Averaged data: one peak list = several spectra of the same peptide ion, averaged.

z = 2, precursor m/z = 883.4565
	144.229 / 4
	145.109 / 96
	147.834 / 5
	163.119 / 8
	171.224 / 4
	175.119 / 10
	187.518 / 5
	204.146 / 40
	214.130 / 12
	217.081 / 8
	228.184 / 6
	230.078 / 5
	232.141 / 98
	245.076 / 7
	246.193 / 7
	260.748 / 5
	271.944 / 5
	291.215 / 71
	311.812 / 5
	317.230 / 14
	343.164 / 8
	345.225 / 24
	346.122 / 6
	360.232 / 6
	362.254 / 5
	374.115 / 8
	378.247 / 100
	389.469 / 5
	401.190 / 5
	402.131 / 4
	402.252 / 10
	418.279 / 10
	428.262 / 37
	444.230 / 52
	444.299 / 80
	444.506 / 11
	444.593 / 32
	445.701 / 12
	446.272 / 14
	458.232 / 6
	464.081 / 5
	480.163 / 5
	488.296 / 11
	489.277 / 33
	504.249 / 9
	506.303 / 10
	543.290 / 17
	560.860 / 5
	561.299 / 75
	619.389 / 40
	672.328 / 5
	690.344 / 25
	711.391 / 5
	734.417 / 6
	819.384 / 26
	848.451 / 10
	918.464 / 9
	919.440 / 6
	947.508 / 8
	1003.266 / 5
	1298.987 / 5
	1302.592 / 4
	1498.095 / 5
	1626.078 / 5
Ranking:
#1 (itraq4)-SLTDEEVNDLQSK(itraq4) (99%)
Elemental formula: C68[13C]6H124N18[15N]2O29
Monoisotopic mass: 1764.8985 Da
Matched intensity: 68%
Bonds covered: 12 of 12
From protein: Phenylalanine--tRNA ligase, chloroplastic/mitochondrial (At3g58140, Q94K73)
Organism: Arabidopsis thaliana
Peak assignments:
* 145.11 = tag ion
* 204.15 = a(1)
* 217.08 = internal TD
* 230.08 = internal ND
* 232.14 = b(1)
* 245.08 = internal DE
* 291.22 = y(1)
* 317.23 = a(2)
* 343.16 = internal EVN
* 345.23 = b(2)
* 346.12 = internal TDE
* 360.23 = y(2)-H2O
* 374.12 = internal DEE
* 378.25 = y(2)
* 418.28 = a(3)
* 428.26 = b(3)-H2O
* 446.27 = b(3)
* 488.30 = y(3)-H2O
* 489.28 = y(3)-NH3
* 506.30 = y(3)
* 543.29 = b(4)-H2O
* 561.30 = b(4)
* 619.39 = y(4)
* 672.33 = b(5)-H2O
* 690.34 = b(5)
* 734.42 = y(5)
* 819.38 = b(6)
* 848.45 = y(6)

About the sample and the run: Sample origin: Arabidopsis thaliana. The peptide ions were fragmented by HCD.